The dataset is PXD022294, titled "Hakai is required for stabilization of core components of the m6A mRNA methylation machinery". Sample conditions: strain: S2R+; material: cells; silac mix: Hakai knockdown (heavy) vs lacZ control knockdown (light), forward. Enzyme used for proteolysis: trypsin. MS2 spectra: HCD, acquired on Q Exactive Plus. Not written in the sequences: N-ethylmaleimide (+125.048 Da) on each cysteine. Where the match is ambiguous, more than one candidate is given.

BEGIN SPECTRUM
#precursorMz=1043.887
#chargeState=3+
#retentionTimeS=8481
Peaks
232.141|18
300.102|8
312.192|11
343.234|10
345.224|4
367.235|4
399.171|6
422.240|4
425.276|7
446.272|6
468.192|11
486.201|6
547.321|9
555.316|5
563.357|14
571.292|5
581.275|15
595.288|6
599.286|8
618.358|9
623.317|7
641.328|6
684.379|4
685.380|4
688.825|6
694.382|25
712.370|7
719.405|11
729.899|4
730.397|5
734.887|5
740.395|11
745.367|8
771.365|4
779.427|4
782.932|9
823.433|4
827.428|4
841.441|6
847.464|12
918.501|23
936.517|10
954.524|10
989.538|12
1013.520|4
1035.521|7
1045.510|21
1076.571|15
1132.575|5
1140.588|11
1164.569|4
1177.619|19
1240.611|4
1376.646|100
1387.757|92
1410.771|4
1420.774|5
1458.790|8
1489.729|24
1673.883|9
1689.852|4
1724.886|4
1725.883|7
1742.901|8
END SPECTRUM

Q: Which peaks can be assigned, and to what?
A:
232.141 → y2
345.224 → y3
446.272 → y4
547.321 → y5
618.358 → y6
719.405 → y7
847.464 → y8
918.501 → y9
989.538 → y10
1076.571 → y11
1177.619 → y12
1387.757 → y14
694.382 → y14^2
1458.790 → y15
729.899 → y15^2
1673.883 → y17
641.328 → b7
740.395 → b8
841.441 → b9
954.524 → b10
1742.901 → b18
685.380 → y14-18^2
623.317 → b7-18
823.433 → b9-18
936.517 → b10-18
1724.886 → b18-18
312.192 → internal PIT
555.316 → internal PASSIV
730.397 → y15^2 M+1
1725.883 → b18-18 M+1

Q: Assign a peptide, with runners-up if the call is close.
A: NAPASSIVTLSSNTINTAPITSAAQTATTIGR
Estimated probability: 0.99
Another precursor seems to contribute: ACVSILPDEGTFNVDNIR [z=2] - b2 300.102, b3 399.171, b4 486.201, b5 599.286, b6 712.370, y9 1035.521, y10 1164.569, y12 1376.646, y13 1489.729, y15 1689.852